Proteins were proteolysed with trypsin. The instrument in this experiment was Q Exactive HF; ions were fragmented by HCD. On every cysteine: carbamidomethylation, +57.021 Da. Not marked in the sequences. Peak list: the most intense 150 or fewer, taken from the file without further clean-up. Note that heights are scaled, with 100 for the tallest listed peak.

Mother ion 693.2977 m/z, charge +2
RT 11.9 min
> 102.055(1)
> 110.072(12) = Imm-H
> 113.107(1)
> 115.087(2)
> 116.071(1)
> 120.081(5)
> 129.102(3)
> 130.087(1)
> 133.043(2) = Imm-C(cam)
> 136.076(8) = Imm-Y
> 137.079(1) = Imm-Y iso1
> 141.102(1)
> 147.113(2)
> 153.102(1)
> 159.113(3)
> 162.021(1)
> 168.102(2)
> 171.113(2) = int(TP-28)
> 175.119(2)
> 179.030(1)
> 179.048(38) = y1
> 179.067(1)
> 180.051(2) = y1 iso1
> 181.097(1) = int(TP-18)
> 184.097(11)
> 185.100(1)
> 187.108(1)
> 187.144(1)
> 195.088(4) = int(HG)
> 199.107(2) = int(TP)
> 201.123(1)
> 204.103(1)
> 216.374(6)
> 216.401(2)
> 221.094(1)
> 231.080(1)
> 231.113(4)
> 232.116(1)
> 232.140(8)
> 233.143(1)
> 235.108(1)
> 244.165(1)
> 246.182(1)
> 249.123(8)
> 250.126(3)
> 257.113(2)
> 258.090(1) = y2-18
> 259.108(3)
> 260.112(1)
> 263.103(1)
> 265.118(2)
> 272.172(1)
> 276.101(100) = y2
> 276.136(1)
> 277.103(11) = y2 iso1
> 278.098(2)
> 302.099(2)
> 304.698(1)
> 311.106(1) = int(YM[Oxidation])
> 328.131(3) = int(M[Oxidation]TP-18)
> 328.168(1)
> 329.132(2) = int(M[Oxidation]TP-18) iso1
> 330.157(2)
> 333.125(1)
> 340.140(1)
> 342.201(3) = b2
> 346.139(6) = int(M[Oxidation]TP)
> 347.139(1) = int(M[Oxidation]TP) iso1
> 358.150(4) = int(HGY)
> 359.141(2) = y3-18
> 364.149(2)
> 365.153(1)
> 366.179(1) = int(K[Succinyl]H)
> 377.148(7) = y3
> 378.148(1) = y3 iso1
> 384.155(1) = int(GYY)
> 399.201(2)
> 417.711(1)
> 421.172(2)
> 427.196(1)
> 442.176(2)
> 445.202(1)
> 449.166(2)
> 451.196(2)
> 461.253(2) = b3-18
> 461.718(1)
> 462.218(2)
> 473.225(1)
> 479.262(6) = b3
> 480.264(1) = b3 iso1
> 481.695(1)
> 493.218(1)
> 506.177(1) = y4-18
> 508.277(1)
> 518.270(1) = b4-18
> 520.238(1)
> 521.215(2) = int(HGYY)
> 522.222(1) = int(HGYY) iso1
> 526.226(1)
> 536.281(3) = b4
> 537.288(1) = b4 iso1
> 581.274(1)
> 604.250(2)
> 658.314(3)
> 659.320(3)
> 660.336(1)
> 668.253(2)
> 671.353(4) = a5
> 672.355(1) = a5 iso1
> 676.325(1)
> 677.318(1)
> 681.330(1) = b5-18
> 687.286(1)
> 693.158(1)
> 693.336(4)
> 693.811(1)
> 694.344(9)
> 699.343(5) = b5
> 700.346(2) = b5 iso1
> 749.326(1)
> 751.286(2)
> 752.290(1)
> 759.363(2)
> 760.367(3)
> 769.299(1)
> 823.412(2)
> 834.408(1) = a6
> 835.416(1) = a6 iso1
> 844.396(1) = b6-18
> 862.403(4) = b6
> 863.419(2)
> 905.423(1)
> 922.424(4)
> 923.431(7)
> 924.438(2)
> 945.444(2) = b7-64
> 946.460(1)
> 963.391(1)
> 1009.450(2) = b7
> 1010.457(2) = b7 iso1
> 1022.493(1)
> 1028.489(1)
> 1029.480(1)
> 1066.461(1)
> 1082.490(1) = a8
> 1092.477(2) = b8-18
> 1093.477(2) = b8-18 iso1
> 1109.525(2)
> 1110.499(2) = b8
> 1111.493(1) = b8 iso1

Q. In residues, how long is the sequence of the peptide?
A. Peptide length = 10 residues.

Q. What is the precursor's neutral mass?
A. First m/z − 1.00728, then × 2: 1384.581 Da.

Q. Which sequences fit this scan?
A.
1. LK[Succinyl]HGYYM[Oxidation]TPC (strong, 90%)

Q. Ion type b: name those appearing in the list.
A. b2, b3, b4, b5, b6, b7 and b8.

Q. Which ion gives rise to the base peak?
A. m/z 276.101 is assigned as y2, that is, the last 2 residues (PC), charge 1+.